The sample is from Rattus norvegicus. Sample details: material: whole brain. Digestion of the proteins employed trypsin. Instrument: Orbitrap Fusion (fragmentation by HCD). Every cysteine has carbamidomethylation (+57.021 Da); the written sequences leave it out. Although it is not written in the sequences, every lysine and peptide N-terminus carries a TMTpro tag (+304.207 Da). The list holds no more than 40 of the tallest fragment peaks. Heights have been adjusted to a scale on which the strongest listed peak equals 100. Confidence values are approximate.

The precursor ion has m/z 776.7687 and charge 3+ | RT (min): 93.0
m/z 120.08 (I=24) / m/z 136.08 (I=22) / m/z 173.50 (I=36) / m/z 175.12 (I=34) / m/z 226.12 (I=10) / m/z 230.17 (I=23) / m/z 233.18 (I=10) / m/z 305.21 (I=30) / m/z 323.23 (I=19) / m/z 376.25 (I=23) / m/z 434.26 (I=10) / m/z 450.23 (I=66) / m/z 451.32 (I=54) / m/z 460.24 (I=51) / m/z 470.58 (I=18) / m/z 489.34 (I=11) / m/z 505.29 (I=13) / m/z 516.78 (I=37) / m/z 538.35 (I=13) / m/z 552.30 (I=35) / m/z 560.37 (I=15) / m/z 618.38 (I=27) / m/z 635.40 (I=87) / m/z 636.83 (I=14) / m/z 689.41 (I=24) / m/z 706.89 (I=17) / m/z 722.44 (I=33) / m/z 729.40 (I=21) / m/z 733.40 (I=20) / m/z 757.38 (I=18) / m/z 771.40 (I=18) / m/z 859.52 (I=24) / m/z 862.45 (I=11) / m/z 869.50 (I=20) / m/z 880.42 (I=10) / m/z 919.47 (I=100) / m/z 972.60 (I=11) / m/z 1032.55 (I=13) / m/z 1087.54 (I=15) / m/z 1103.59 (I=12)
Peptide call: EAIDEGIAAATIFSPSK, near certain
Chemical formula: C92[13C]14H172N20[15N]4O33
Mass error: -1.2 ppm
Matched intensity: 44%
Precursor neutral mass: 2327.284 Da
Order not shown by the fragments: A9-I12
Ion assignments:
- 919.47: b6
- 635.40: y3
- 451.32: y1
- 722.44: y4
- 305.21: cleaved tag
- 618.38: b3
- 120.08: imm F
- 733.40: b4
- 869.50: y5
- 1032.55: b7
- 505.29: b2
- 538.35: y2
- 1103.59: b8
- 862.45: b5
- 434.26: b1